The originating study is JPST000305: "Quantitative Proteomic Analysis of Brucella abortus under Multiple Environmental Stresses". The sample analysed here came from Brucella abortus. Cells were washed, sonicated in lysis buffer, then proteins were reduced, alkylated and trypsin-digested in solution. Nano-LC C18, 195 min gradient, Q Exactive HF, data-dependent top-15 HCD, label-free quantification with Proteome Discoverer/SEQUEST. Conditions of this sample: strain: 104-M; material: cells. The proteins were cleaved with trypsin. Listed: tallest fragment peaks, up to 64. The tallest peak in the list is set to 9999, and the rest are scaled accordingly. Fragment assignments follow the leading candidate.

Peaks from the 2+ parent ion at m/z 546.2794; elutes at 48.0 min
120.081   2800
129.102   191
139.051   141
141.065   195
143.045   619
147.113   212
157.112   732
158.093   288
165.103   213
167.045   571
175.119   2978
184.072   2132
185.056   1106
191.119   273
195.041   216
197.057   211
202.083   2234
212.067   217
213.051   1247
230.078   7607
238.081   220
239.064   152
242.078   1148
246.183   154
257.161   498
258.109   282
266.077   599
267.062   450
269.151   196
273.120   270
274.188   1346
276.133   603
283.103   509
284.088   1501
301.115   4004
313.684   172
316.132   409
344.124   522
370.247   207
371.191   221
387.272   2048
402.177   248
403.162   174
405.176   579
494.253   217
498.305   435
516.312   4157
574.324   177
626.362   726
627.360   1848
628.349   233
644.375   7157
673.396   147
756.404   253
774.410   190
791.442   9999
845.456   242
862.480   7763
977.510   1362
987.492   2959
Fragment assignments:
m/z 791.442: y6
m/z 862.480: y7
m/z 230.078: b2
m/z 644.375: y5
m/z 516.312: y4
m/z 301.115: b3
m/z 175.119: y1
m/z 120.081: immonium F
m/z 202.083: a2
m/z 387.272: y3
m/z 284.088: b3-NH3
m/z 977.510: y8
m/z 274.188: y2
m/z 213.051: b2-NH3
m/z 626.362: y5-H2O
m/z 276.133: internal FQ
m/z 405.176: internal FQE
m/z 283.103: b3-H2O
m/z 257.161: y2-NH3
m/z 498.305: y4-H2O
m/z 158.093: y1-NH3
m/z 258.109: internal QE
m/z 273.120: a3
m/z 845.456: y7-NH3
m/z 371.191: internal QEL
m/z 212.067: b2-H2O
m/z 370.247: y3-NH3
m/z 774.410: y6-NH3
m/z 313.684: y5-H2O 2+
Peptide call: NDAFQELVR [high]
Modified residues: none
Elemental formula: C47H74N14O16
Monoisotopic mass: 1090.5407 Da
Mass error: +3.2 ppm
Bonds covered: 8 of 8
Protein's organism: Brucella abortus
Neutral mass: 1090.544 Da
Stretches of unproven order: none